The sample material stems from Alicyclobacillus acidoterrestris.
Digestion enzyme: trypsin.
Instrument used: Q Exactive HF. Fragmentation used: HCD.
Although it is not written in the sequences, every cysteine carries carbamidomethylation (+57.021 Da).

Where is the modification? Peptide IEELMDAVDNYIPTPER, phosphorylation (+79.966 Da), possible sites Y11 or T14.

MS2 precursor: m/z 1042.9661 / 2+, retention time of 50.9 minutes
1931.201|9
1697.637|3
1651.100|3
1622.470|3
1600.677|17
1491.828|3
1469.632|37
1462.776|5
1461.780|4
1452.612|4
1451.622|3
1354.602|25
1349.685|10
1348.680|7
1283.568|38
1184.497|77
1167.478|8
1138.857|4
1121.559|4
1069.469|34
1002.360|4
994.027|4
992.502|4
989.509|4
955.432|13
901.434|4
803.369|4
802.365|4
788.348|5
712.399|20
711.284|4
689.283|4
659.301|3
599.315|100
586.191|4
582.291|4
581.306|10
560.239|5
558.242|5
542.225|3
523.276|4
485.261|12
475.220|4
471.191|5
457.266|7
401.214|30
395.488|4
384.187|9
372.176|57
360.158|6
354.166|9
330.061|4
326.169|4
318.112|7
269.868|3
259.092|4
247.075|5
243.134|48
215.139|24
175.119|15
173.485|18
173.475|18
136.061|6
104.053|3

Modified at Y11: IEELMDAVDNY[+79.9663]IPTPER. The fragment evidence, y5 at 599.315 and y6 at 712.399, agrees with Y11 but not with T14.

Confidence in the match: very strong, 99%
Identified fragments: 104.053 (immonium M); 175.119 (y1); 215.139 (a2); 243.134 (b2); 247.075 (int MD); 259.092 (int EE); 318.112 (int MDA); 354.166 (b3-H2O); 360.158 (int LMD); 372.176 (b3); 384.187 (y3-NH3); 401.214 (y3); 457.266 (a4); 485.261 (b4); 581.306 (y5-H2O); 582.291 (y5-NH3); 586.191 (int DNY[+79.9663]I); 599.315 (y5); 712.399 (y6); 802.365 (b7); 901.434 (b8); 955.432 (y7); 1069.469 (y8); 1167.478 (y9-NH3); 1184.497 (y9); 1283.568 (y10); 1354.602 (y11); 1451.622 (y12-H2O); 1452.612 (y12-NH3); 1469.632 (y12); 1600.677 (y13)